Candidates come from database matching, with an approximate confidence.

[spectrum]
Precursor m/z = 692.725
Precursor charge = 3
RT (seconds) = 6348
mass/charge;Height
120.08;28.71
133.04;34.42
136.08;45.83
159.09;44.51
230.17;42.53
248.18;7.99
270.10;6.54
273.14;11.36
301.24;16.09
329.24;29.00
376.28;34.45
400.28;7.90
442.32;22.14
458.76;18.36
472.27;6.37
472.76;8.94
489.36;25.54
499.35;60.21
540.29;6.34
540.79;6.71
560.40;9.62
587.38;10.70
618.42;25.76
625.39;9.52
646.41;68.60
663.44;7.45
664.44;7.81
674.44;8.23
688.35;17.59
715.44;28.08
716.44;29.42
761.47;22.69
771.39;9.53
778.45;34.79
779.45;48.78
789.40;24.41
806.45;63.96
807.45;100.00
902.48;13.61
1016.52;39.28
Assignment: [TMT6plex]-NQSETLNWLSNAIK[TMT6plex]
Assignment confidence: 99%
Mods: a TMT 6/10/11-plex tag on the N-terminus and a TMT 6/10/11-plex tag on K14
Formula: C86[13C]8H152N22[15N]2O28
Calculated monoisotopic mass: 2075.1417 Da
Matched intensity: 29%
Bonds covered: 10 of 13
Species: Mus musculus
Fragment annotation:
376.28,y1
489.36,y2
560.40,y3
674.44,y4
761.47,y5
472.27,b2
688.35,b4
789.40,b5
902.48,b6
1016.52,b7
771.39,b5-18
159.09,imm. W
230.17,whole tag

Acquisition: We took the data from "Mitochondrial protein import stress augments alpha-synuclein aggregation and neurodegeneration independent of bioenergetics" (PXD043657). The sample derives from Mus musculus. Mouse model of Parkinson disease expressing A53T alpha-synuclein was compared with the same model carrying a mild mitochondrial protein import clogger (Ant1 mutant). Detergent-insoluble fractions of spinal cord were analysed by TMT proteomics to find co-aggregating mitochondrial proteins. Conditions of this sample: material: spinal cord, Triton X-100 insoluble fraction; extract: 0.5% Triton X-100 insoluble fraction. Digestion enzyme: trypsin. The instrument used was Orbitrap Fusion Lumos.